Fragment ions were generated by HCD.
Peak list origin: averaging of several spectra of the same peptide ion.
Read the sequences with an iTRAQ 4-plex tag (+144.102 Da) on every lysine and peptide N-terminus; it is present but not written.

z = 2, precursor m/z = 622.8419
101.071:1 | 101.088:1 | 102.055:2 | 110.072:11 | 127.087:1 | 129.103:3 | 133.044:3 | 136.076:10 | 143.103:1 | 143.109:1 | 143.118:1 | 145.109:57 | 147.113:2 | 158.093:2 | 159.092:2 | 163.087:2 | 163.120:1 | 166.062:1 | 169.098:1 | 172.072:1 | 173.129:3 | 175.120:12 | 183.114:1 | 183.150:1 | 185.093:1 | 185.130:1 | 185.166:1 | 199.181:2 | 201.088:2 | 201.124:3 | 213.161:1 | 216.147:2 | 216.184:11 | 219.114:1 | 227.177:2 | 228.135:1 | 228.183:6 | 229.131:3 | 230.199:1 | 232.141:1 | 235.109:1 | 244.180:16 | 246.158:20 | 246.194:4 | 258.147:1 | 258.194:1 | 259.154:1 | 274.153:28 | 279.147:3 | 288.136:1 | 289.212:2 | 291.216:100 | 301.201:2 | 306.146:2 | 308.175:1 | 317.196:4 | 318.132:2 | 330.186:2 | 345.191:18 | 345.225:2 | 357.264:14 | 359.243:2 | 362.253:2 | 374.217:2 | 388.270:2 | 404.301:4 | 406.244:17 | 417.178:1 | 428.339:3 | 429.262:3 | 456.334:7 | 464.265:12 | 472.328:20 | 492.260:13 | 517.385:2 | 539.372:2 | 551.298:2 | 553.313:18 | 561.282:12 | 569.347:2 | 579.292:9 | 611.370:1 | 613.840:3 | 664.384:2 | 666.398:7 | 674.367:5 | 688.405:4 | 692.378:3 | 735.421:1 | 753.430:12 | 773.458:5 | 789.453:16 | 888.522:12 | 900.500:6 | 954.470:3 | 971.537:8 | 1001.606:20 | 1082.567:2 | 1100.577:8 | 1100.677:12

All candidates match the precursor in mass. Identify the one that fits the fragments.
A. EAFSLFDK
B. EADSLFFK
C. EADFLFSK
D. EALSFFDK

EAFSLFDK, option A.

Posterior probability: 0.99
Identified fragments: 102.055 -> imm. E; 145.109 -> cleaved tag; 173.129 -> int. SL-CO; 183.114 -> int. SL-H2O; 201.124 -> int. SL; 219.114 -> int. AF; 235.109 -> int. FS; 246.158 -> a1; 274.153 -> b1; 288.136 -> int. AFS-H2O; 291.216 -> y1; 306.146 -> int. AFS; 317.196 -> a2; 345.191 -> b2; 406.244 -> y2; 464.265 -> a3; 492.260 -> b3; 551.298 -> a4; 553.313 -> y3; 561.282 -> b4-H2O; 579.292 -> b4; 613.840 -> prec-H2O++; 664.384 -> a5; 666.398 -> y4; 674.367 -> b5-H2O; 692.378 -> b5; 735.421 -> y5-H2O; 753.430 -> y5; 900.500 -> y6; 954.470 -> b7; 971.537 -> y7